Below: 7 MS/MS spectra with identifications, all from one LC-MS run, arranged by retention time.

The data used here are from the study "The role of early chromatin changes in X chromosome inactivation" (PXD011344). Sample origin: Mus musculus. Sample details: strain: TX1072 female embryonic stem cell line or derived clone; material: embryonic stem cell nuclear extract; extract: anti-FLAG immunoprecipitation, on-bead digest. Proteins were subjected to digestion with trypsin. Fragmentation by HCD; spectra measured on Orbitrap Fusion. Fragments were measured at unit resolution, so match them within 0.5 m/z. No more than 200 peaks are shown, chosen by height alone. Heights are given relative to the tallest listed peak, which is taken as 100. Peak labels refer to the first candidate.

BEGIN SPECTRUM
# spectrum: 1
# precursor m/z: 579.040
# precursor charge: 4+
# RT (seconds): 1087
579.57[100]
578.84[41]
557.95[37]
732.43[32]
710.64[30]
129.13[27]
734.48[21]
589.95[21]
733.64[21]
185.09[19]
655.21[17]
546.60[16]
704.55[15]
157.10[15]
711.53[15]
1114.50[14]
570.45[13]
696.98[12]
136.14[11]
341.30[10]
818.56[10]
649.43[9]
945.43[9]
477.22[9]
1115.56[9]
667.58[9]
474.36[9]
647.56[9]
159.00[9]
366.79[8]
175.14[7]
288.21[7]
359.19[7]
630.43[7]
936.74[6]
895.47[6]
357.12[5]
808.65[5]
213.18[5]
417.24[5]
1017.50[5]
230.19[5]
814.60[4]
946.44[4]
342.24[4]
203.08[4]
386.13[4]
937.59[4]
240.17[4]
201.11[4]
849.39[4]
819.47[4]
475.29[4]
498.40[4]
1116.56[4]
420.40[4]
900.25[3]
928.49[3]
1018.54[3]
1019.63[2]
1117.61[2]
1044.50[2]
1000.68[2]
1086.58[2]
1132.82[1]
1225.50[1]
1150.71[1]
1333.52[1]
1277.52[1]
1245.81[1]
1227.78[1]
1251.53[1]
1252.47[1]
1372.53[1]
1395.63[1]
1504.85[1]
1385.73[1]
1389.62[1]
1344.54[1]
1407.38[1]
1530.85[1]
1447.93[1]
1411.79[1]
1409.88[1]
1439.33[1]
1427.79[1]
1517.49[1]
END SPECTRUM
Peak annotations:
  557.95 y10^2
  710.64 y19^3
  734.48 y20^3
  589.95 b17^3
  185.09 b2
  546.60 y4
  157.10 a2 or y1-18
  1114.50 y10
  649.43 y5
  1115.56 y10 iso1
  667.58 y18^3
  175.14 y1
  288.21 y2
  936.74 y17^2
  417.24 y3
  1017.50 y9
  386.13 b7^2
  849.39 y7
  1018.54 y9 iso1
  1000.68 y18^2
ID: LAEKEQAEATKPPAEACEELR [high]
Modified residues: none
Formula: C97H161N27O36S
Calculated monoisotopic mass: 2312.1318 Da

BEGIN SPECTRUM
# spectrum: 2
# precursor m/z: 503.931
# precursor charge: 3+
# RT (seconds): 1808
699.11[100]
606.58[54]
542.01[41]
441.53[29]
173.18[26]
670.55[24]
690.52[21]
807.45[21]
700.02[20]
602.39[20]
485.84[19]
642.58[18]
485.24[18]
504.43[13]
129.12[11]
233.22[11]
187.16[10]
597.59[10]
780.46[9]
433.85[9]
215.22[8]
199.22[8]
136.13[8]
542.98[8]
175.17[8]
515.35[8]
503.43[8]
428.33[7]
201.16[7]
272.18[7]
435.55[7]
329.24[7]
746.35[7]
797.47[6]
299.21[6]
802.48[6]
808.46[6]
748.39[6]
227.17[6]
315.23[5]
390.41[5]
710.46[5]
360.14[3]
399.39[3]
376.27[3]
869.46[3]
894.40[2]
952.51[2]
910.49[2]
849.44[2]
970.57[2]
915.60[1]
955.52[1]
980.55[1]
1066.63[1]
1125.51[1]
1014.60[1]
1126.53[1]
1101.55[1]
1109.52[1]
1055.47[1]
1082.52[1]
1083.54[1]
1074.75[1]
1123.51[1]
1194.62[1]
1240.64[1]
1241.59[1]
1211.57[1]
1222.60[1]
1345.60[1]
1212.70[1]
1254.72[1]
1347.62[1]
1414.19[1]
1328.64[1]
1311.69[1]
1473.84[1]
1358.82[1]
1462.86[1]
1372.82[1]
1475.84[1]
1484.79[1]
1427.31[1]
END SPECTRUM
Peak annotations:
  699.11 y12^2
  606.58 y10^2
  542.01 y9^2 or b10^2
  670.55 y11^2
  485.24 y8^2
  597.59 y10-18^2
  433.85 y7^2
  175.17 y1
  272.18 y2
  299.21 b3
  952.51 y8-17
ID: LGQELCGMLHRPR [high]
Modified residues: none
Formula: C63H108N22O17S2
Calculated monoisotopic mass: 1508.7704 Da

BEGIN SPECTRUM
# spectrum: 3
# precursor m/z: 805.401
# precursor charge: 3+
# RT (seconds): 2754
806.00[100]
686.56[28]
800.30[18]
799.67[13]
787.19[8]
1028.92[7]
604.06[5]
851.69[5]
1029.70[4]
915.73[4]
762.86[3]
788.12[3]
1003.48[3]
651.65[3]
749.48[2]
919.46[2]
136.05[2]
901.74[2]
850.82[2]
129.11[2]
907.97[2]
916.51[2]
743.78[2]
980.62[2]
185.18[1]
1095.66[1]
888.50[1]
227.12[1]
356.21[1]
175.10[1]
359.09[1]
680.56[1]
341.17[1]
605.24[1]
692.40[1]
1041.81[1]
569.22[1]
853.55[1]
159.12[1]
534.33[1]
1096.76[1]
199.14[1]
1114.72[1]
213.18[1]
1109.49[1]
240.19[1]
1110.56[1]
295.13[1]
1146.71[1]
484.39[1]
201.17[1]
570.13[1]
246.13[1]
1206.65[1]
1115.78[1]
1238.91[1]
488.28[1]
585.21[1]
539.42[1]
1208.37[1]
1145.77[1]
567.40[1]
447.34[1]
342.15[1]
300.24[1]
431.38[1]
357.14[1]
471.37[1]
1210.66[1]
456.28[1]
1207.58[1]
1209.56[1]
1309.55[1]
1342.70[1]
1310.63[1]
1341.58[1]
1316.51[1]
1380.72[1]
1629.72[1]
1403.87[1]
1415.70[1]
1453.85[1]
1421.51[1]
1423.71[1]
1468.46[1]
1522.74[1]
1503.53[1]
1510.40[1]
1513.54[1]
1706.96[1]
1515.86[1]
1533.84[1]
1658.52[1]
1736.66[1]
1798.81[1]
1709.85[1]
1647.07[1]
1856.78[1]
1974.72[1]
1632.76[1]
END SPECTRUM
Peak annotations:
  799.67 precursor-18^3
  787.19 y17^2
  1028.92 y21^2
  604.06 b18^3
  915.73 y19^2
  762.86 y24^3
  651.65 y14^2
  749.48 y9
  919.46 y11
  175.10 y1
  359.09 b4
  341.17 b4-18
  692.40 y8
  159.12 a2
  534.33 y6
  1114.72 y23^2
  1515.86 y16
ID: EGGDPEEKGVDRLLGLGSASGSAGR [high]
Modified residues: none
Formula: C98H164N32O39
Calculated monoisotopic mass: 2413.1833 Da

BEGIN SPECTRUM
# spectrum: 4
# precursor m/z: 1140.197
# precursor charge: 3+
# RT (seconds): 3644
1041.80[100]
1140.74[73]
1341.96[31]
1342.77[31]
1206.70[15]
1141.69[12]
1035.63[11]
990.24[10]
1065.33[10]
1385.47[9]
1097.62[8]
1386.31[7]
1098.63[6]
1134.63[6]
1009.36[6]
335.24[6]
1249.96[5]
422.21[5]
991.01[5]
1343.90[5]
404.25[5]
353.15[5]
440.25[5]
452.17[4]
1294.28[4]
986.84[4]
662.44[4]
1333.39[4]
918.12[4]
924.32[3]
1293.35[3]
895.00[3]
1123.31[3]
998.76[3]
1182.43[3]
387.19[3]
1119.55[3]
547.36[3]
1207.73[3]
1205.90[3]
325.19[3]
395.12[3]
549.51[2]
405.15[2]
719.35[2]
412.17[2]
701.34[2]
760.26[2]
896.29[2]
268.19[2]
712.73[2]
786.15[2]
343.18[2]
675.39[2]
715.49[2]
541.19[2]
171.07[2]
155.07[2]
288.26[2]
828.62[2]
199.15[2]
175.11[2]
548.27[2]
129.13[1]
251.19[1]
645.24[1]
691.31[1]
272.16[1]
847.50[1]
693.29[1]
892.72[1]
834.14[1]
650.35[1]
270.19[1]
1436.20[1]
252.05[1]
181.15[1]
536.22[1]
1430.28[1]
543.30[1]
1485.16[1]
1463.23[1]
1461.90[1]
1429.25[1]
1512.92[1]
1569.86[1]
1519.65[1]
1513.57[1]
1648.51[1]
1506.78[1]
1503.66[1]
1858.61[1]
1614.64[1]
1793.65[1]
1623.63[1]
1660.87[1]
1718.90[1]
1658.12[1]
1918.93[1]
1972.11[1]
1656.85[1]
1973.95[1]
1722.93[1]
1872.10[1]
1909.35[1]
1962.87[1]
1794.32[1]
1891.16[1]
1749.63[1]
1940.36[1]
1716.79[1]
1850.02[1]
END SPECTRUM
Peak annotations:
  1341.96 y24^2
  1035.63 y29-17^3 or y29-18^3
  990.24 y27^3 or b11-18
  1065.33 y30^3
  1385.47 y25^2
  1097.62 y31-18^3 or y31-17^3
  1249.96 y22^2
  452.17 b5
  986.84 y16^2
  662.44 y5
  1293.35 y23^2
  895.00 y24^3
  1182.43 y9
  547.36 y4
  395.12 b4
  719.35 b8-18
  760.26 y6-17
ID: [Gln->pyro-Glu]-QDAPGPTSPSSPTAVASTQSAEWNKYDDRLMK [fairly high]
Modified residues: cyclisation to pyroglutamate on the N-terminus
Formula: C146H224N40O53S
Calculated monoisotopic mass: 3417.5783 Da

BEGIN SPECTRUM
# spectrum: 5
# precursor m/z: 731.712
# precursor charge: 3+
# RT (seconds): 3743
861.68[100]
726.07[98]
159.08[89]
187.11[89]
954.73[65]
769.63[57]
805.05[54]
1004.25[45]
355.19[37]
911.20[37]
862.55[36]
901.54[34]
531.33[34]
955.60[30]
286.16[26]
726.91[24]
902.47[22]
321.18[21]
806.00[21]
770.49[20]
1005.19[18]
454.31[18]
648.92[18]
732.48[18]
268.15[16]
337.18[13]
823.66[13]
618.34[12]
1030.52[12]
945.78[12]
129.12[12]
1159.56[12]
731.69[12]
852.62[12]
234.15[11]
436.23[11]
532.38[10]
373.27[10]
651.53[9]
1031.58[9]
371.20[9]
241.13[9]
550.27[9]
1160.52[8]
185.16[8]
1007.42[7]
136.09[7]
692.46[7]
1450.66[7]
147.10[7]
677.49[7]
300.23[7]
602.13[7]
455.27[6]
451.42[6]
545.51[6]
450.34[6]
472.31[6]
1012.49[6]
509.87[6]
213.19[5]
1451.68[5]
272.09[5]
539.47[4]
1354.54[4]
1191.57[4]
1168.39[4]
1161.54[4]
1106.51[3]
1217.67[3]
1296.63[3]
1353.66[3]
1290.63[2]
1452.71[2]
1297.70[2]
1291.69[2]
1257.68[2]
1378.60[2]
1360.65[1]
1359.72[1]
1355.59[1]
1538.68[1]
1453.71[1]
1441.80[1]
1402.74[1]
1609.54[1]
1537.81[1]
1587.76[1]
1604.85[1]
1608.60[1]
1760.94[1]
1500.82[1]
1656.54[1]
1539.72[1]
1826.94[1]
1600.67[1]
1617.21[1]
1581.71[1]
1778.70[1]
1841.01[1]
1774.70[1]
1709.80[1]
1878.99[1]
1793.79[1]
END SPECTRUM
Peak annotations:
  861.68 y19^2
  726.07 precursor-18^3
  954.73 y11 or b21^2
  769.63 b8
  911.20 b20^2
  286.16 y3
  770.49 b8 iso1
  454.31 b5-18
  648.92 y14^2
  945.78 b21-18^2
  852.62 y19-18^2
  373.27 y4
  677.49 y15^2
  455.27 b5-18 iso1
  472.31 b5
  272.09 b3
ID: CPAEAVTPAGLTKTGAPSPASLGP [fairly high]
Modified residues: none
Formula: C95H157N25O32S
Calculated monoisotopic mass: 2192.1147 Da

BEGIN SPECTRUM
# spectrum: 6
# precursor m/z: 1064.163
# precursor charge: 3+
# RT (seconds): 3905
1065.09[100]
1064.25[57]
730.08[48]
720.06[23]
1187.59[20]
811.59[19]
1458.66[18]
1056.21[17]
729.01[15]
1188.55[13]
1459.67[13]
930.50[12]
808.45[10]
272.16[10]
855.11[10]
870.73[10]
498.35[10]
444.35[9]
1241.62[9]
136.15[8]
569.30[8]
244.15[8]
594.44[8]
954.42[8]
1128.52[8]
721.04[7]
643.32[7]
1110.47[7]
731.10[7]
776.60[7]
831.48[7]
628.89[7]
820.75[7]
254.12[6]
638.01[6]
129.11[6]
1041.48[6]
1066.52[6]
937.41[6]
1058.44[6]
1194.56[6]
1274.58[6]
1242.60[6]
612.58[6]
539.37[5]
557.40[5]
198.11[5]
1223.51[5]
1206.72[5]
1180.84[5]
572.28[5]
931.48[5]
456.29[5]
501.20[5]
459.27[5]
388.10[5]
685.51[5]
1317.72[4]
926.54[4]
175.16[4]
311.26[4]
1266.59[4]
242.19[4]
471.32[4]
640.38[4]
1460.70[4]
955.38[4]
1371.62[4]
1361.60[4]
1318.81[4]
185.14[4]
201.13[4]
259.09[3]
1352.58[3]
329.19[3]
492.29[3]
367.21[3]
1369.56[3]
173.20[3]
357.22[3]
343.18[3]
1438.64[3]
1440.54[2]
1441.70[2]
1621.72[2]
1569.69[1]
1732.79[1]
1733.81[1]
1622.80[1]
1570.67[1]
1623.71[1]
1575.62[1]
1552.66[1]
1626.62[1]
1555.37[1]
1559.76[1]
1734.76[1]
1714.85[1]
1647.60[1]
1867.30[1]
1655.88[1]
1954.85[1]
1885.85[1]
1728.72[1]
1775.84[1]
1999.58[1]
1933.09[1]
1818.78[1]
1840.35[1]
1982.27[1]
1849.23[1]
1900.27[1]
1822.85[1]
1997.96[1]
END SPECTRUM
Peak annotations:
  730.08 y14^2
  1187.59 y11
  811.59 y15^2
  1458.66 y14
  729.01 b13^2
  1188.55 y11 iso1
  1459.67 y14 iso1
  1241.62 b11
  136.15 Y immonium
  244.15 y2
  594.44 y11^2
  954.42 b8
  1128.52 b10
  1110.47 b10-18
  776.60 b14-18^2
  638.01 y12^2
  129.11 y1-18
  1041.48 b9
  1066.52 y20-18^2
  937.41 b8-17
  1058.44 precursor-18^3
  1274.58 y12
  198.11 b2-18
  459.27 y4
  685.51 b12^2
  955.38 b8 iso1
  1361.60 y13
  1352.58 b12-17
  492.29 b4
  1369.56 b12
  1438.64 b13-18
  1621.72 y15
  1569.69 b14
  1732.79 b15
  1733.81 b15 iso1
  1622.80 y15 iso1
  1570.67 b14 iso1
ID: KSFEFEDASSLQSLYPSSPTENGTESQPK [high]
Modified residues: none
Formula: C138H208N34O53
Calculated monoisotopic mass: 3189.4626 Da

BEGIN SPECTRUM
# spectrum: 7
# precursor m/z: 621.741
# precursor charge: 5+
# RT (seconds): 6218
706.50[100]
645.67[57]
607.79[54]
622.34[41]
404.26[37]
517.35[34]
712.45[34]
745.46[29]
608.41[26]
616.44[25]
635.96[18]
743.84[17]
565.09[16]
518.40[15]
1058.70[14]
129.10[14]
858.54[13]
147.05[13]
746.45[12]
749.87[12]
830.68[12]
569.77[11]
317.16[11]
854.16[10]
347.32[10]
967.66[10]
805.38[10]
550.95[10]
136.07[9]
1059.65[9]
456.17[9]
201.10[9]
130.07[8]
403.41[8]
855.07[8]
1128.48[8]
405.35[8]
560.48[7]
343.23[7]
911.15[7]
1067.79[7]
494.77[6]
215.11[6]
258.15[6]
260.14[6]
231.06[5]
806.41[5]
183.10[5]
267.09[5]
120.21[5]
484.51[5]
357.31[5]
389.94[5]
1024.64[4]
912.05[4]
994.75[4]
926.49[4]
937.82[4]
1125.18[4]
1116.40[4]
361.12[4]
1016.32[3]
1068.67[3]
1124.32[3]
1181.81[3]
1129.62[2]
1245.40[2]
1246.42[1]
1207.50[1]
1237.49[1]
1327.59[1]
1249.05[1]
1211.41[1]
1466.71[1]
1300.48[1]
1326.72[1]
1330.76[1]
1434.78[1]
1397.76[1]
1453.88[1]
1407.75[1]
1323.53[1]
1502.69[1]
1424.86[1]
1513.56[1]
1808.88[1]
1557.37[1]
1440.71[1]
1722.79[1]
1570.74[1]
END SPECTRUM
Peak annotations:
  645.67 b16^3
  607.79 b15^3
  404.26 y4
  517.35 y5
  712.45 b18^3
  745.46 y7
  608.41 b5
  616.44 y6
  565.09 b9^2
  518.40 y5 iso1
  1058.70 y10
  129.10 y1-18
  858.54 y8
  147.05 y1
  746.45 y7 iso1
  749.87 b19^3
  830.68 b21^3
  569.77 b14^3
  317.16 y3
  854.16 b14^2
  967.66 b16^2
  136.07 Y immonium
  1059.65 y10 iso1
  1128.48 b9
  405.35 y4 iso1
  911.15 b15^2
  1067.79 b18^2
  260.14 y2
  1124.32 b19^2
  1129.62 b9 iso1
  1397.76 b11
ID: KHINDLYEDLRDGHNLISLLEVLSGIK [high]
Modified residues: none
Formula: C138H226N38O43
Calculated monoisotopic mass: 3103.6666 Da